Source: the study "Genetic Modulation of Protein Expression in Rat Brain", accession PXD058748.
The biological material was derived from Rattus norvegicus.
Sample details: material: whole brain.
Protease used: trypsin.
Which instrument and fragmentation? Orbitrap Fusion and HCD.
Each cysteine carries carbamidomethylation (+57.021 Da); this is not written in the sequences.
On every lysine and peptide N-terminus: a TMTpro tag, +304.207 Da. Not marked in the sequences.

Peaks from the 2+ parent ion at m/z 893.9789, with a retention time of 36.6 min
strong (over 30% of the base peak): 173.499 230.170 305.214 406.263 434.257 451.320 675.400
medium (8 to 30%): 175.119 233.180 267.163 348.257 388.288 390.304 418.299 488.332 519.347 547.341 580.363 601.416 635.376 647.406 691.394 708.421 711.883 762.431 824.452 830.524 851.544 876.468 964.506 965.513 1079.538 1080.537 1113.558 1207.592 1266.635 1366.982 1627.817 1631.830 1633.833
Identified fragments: y1+ +K (451.320); y2+ +E (580.363); y3+ +Q (708.421); b1+ +E (434.257); b2+ +L (547.341); b3+ +Q (675.400); b4+ +S (762.431); b6+ +MA (964.506); b7+ +D (1079.538); b8+ +Q (1207.592); y3-NH3+ (691.394); y5-H2O+ (876.468); a1+ (406.263); a2+ (519.347); a3+ (647.406); cleaved tag (305.214); b6+ 13C (965.513)
Candidate peptides:
1. ELQSMADQEK (prob. 99%)
Molecular formula: C63[13C]14H129N15[15N]4O26S; Theoretical neutral mass: 1785.9428 Da; Precursor mass error: +0.3 ppm; Intensity explained: 55%; Backbone bonds with an ion: 8 of 9; Protein match: Pyrroline-5-carboxylate reductase 2 (Pycr2, Q6AY23); Location: 267-276; Taxon: Rattus norvegicus; Neutral mass: 1785.943 Da; Stretches of unproven order: M5-A6